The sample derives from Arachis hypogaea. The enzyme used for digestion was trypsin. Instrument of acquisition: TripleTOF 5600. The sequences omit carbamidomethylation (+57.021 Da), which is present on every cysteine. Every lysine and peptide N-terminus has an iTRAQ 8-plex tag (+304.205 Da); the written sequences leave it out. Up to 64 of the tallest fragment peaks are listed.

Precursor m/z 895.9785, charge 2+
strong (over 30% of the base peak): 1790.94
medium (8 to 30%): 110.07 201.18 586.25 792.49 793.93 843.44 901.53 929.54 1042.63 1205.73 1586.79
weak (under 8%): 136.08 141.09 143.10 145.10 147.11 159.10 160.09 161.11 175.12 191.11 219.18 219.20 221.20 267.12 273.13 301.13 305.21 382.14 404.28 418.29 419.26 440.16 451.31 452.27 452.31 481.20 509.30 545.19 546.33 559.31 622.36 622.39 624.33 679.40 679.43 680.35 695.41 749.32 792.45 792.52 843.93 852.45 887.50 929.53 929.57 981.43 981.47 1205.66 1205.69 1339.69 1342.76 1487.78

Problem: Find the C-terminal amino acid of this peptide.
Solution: The residue is serine (S).

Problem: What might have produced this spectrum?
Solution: FGLGLHLYHEDVS, secure, 99%

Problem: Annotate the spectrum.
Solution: precursor (1790.94); b(11)^2+ (793.93); y(5) (586.25); b(6) (929.54); b(5) (792.49); imm. H (110.07); b(7) (1042.63); b(12)^2+ (843.44); b(4) (679.40); y(8)-H2O (981.43); b(9) (1342.76); int(HEDV) (481.20); imm. Y (136.08); b(2) (509.30); b(8) (1205.69); b(3) (622.39); y(6) (749.32)

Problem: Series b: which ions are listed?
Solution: b2, b3, b4, b5, b6, b7, b8, b9, b11 and b12.

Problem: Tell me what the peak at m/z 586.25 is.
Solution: For m/z 586.25, the assignment is y(5): the last 5 residues (HEDVS), charge 1+.

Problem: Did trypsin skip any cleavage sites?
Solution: Count: 0.

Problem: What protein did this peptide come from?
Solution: DNA repair RAD52-like protein (Ahy_A03g015877, A0A445E1Q3), residues 184 to 196; number of other genes with the same peptide: 1.